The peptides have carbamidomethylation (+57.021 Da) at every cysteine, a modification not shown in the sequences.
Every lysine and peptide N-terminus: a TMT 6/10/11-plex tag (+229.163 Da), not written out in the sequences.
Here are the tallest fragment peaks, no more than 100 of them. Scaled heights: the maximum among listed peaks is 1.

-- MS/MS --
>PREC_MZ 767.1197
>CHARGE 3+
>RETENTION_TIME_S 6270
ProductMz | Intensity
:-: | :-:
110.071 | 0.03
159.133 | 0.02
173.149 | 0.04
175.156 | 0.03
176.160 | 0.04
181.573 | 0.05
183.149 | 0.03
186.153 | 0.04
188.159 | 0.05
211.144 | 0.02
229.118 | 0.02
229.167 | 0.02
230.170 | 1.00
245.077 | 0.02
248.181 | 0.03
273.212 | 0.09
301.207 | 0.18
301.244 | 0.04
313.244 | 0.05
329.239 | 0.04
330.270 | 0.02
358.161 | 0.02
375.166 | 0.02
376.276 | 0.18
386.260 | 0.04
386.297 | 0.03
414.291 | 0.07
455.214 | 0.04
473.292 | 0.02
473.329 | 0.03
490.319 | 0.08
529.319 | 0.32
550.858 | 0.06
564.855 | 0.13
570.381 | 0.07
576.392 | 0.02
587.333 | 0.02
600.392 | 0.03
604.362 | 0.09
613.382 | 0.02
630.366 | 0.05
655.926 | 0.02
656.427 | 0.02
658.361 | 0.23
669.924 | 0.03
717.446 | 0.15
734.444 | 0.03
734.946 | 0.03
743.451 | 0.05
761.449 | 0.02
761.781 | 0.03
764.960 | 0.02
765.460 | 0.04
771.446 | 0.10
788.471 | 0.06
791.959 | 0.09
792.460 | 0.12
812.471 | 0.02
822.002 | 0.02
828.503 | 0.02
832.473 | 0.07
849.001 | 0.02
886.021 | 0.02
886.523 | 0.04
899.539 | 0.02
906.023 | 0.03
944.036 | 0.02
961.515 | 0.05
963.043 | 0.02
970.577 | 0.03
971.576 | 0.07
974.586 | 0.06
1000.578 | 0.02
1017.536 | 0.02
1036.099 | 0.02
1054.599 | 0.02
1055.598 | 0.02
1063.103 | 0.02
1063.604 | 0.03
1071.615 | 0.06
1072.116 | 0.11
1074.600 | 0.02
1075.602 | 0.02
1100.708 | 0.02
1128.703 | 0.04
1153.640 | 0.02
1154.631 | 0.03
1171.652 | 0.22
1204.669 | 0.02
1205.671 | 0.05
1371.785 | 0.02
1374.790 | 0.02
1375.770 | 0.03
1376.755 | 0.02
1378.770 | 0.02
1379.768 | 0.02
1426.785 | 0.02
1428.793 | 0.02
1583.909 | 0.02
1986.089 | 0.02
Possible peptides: {"ALDEIKPLEDLNNK": 0.99}
Chemical formula: C94[13C]12H178N21[15N]3O31 | Calculated mass: 2298.3403 Da | Mass error: -1.3 ppm | Intensity explained: 69% | Cleavages seen: 13 of 13 | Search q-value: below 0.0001 | Protein match: Sodium channel protein type 2 subunit alpha (Scn2a, B1AWN6) | Species: Mus musculus | Neutral mass: 2298.337 Da | Order not shown by the fragments: none
Interpreted peaks:
internal-PL-28: 183.149
internal-PL: 211.144
internal-LD: 229.118
cleaved tag: 230.170
internal-DE: 245.077
a1: 273.212
b1: 301.207
internal-LDE: 358.161
y1: 376.276
a2: 386.297
b2: 414.291
internal-PLED: 455.214
y2-17: 473.292
y2: 490.319
b3: 529.319
b6^2: 564.855
y3-17: 587.333
internal-EIK: 600.392
y3: 604.362
b7^2: 613.382
a4: 630.366
b4: 658.361
b8^2: 669.924
y4: 717.446
b9^2: 734.444
b9^2 13C: 734.946
a5: 743.451
precursor-17^3: 761.449
precursor-17^3 13C: 761.781
y9^2: 764.960
y9^2 13C: 765.460
b5: 771.446
b10^2: 791.959
b10^2 13C: 792.460
y5: 832.473
y11^2: 886.021
y11^2 13C: 886.523
y6: 961.515
y7: 1074.600
y7 13C: 1075.602
a6: 1100.708
b6: 1128.703
y8-18: 1153.640
y8-17: 1154.631
y8: 1171.652

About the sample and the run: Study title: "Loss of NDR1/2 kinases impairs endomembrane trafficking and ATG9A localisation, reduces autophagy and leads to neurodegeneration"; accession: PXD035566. Origin (species): Mus musculus. Sample conditions: strain: C57BL/6J background; material: hippocampus; time: postnatal day 20; extract: total proteome (phospho-enrichment flow-through), high-pH reversed-phase fraction; tmt mix: 5 control and 5 Ndr1/2 double knockout hippocampi; fraction: high-pH fraction 4. The digesting enzyme was trypsin. Acquisition details: instrument Orbitrap Eclipse, fragmentation HCD.